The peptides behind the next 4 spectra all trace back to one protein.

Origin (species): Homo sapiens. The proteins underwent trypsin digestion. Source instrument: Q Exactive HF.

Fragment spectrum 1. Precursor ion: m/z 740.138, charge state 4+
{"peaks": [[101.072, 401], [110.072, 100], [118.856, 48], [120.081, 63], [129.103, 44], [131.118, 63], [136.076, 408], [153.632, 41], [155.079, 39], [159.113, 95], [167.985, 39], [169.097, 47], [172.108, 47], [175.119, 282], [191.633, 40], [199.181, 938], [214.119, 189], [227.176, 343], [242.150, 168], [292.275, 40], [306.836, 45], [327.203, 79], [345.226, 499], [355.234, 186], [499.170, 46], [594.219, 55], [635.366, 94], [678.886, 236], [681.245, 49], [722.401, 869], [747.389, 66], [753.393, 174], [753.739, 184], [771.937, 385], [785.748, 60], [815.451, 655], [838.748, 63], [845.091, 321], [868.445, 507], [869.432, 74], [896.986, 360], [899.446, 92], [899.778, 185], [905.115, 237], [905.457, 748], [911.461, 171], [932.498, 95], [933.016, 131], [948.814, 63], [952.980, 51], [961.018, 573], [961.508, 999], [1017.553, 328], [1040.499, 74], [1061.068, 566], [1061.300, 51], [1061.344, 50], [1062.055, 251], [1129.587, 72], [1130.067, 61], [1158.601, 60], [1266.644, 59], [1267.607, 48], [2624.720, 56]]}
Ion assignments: 175.119 [y1 +R] | 345.226 [y3 +VA] | 635.366 [y11(2+)] | 678.886 [y12(2+) +S] | 722.401 [y13(2+) +S] | 771.937 [y14(2+) +V] | 815.451 [y15(2+) +S] | 896.986 [y16(2+) +Y] | 932.498 [y17(2+) +A] | 961.018 [y18(2+) +G] | 1017.553 [y19(2+) +L] | 1061.068 [y20(2+) +S] | 1129.587 [y21(2+) +H] | 753.393 [y21(3+)] | 1266.644 [y24(2+) +C(+57.02)GG] | 868.445 [y25(3+) +A] | 948.814 [y27(3+) +LQ] | 227.176 [b2 +IL] | 355.234 [b3 +Q] | 199.181 [a2] | 242.150 [int. LQ] | 101.072 [Imm-Q] | 110.072 [Imm-H] | 136.076 [Imm-Y]
Candidate: ILQAC(+57.02)GGHSLGAYSVSSGIQLIREDVAR
Confidence: 99%

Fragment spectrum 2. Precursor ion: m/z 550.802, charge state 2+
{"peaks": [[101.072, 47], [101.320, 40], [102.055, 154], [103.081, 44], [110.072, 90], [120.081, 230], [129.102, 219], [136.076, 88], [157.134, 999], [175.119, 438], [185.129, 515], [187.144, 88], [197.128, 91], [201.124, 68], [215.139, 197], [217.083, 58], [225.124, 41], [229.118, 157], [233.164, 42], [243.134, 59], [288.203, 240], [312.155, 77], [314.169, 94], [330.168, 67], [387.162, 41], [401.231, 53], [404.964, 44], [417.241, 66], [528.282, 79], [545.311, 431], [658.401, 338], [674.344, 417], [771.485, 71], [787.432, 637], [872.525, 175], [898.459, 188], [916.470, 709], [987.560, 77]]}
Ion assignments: 175.119 [y1 +R] | 288.203 [y2 +L] | 417.241 [y3 +E] | 545.311 [y4 +Q] | 674.344 [y5 +E] | 787.432 [y6 +L] | 916.470 [y7 +E] | 185.129 [b2 +AL] | 314.169 [b3 +E] | 528.282 [y4-NH3] | 898.459 [y7-H2O] | 157.134 [a2] | 215.139 [int. LE-CO] | 225.124 [int. LE-H2O] | 243.134 [int. LE] | 101.072 [Imm-Q] | 102.055 [Imm-E]
Candidate: ALELEQELR
Confidence: 99%

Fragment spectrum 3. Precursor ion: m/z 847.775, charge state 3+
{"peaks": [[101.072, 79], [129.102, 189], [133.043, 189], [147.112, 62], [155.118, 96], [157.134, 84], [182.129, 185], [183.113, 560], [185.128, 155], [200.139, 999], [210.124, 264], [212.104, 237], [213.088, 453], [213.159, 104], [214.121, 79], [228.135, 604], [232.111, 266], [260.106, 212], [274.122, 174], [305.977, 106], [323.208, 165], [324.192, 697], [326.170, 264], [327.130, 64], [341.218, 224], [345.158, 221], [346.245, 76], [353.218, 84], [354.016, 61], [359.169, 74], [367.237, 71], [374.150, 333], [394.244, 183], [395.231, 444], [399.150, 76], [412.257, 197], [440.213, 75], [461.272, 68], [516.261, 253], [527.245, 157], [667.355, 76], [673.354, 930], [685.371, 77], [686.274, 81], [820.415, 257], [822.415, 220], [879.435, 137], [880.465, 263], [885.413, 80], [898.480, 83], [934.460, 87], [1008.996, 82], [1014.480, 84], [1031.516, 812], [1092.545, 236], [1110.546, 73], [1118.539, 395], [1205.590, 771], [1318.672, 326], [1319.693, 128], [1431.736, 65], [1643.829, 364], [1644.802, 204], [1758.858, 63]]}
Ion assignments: 147.112 [y1 +K] | 346.245 [y3 +AK] | 461.272 [y4 +D] | 673.354 [y6 +PD] | 820.415 [y7 +F] | 934.460 [y8 +N] | 1031.516 [y9 +P] | 516.261 [y9(2+)] | 1118.539 [y10 +S] | 1205.590 [y11 +S] | 1318.672 [y12 +L] | 1431.736 [y13 +L] | 1643.829 [y15 +PD] | 822.415 [y15(2+)] | 879.435 [y16(2+) +N] | 1008.996 [y18(2+) +C(+57.02)V] | 228.135 [b2 +QV] | 341.218 [b3 +L] | 412.257 [b4 +A] | 685.371 [b6 +LC(+57.02)] | 898.480 [b8 +VN] | 1110.546 [b10 +PD] | 129.102 [y1-H2O] | 1014.480 [y9-NH3] | 210.124 [b2-H2O] | 323.208 [b3-H2O] | 324.192 [b3-NH3] | 394.244 [b4-H2O] | 395.231 [b4-NH3] | 667.355 [b6-H2O] | 880.465 [b8-H2O] | 1092.545 [b10-H2O] | 1319.693 [b12-NH3] | 101.072 [a1] | 200.139 [a2] | 157.134 [int. LA-CO] | 185.128 [int. LA] | 212.104 [int. NP] | 213.088 [int. PD] | 213.159 [int. VL] | 214.121 [int. VN] | 232.111 [int. C(+57.02)V-CO] | 260.106 [int. C(+57.02)V] | 274.122 [int. LC(+57.02)] | 326.170 [int. PDL] | 327.130 [int. NPD] | 345.158 [int. ALC(+57.02)] | 359.169 [int. PNF] | 374.150 [int. C(+57.02)VN] | 399.150 [int. PDDA] | 440.213 [int. NPDL] | 527.245 [int. PDDAK] | 686.274 [int. PNFPDD] | 133.043 [Imm-C(cam)]
Candidate: QVLALC(+57.02)VNPDLLSSPNFPDDAKK
Confidence: 99%

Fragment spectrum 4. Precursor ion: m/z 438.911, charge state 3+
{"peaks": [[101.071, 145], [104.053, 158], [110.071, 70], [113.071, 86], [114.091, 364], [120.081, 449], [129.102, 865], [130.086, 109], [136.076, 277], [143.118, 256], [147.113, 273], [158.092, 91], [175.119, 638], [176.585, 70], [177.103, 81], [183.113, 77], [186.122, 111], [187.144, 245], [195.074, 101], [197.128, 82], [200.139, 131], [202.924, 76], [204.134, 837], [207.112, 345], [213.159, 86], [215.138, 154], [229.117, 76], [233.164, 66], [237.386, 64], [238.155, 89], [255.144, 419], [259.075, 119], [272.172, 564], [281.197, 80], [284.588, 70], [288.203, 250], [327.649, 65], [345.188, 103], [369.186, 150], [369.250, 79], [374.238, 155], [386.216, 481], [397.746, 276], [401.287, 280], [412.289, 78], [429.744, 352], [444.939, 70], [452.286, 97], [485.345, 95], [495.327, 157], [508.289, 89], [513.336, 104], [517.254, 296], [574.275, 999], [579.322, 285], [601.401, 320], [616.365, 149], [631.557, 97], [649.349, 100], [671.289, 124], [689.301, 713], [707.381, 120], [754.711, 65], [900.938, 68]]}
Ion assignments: 175.119 [y1 +R] | 272.172 [y2 +P] | 386.216 [y3 +N] | 517.254 [y4 +M] | 574.275 [y5 +G] | 689.301 [y6 +D] | 200.139 [b2 +AK] | 412.289 [b4 +VL] | 513.336 [b5 +T] | 158.092 [y1-NH3] | 255.144 [y2-NH3] | 369.186 [y3-NH3] | 671.289 [y6-H2O] | 183.113 [b2-NH3] | 281.197 [b3-H2O] | 495.327 [b5-H2O] | 485.345 [a5] | 104.053 [Imm-M]
Candidate: AKVLTLDGMNPR
Confidence: 99%

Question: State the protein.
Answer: Alanine aminotransferase 1 (GPT, P24298).

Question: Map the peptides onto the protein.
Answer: AKVLTLDGMNPR (18-29), ALELEQELR (45-53), QVLALCVNPDLLSSPNFPDDAKK (84-106), ILQACGGHSLGAYSVSSGIQLIREDVAR (111-138).

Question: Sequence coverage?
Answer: 72 of its 496 residues (15%).